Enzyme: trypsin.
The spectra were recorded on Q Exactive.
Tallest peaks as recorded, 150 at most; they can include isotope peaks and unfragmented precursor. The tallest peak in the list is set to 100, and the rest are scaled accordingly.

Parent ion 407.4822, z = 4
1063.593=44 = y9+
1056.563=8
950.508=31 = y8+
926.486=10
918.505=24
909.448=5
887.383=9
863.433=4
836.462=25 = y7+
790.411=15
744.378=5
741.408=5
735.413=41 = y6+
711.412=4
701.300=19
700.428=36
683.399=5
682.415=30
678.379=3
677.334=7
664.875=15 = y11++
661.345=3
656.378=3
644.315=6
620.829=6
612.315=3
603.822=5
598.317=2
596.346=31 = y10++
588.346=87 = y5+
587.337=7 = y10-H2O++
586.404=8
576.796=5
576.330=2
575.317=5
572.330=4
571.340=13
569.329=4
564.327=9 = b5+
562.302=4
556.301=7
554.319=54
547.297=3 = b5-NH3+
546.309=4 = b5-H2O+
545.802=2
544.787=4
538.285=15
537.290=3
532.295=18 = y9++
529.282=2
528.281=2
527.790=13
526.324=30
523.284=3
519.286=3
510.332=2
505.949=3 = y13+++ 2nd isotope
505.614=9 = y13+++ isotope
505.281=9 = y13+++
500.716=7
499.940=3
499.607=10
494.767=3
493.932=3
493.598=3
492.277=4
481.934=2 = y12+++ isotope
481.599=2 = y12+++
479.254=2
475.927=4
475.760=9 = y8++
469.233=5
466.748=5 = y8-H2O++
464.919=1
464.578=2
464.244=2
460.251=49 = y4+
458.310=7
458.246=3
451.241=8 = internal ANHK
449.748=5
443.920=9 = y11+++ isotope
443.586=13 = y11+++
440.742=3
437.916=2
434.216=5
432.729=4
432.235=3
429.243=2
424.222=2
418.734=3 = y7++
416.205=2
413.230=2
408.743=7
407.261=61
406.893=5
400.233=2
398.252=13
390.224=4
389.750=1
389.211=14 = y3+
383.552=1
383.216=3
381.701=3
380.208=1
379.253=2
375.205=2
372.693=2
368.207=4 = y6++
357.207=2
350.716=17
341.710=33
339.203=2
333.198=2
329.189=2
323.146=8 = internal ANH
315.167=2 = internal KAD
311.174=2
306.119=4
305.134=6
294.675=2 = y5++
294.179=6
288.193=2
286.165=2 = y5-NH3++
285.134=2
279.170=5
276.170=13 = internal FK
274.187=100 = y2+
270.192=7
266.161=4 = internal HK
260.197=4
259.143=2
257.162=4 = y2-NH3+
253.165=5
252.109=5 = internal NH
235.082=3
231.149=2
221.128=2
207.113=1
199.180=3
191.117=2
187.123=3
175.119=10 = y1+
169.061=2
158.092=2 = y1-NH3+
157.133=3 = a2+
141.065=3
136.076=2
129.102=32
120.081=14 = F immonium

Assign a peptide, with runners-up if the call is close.
  IANHKLNTFKADVR [very high]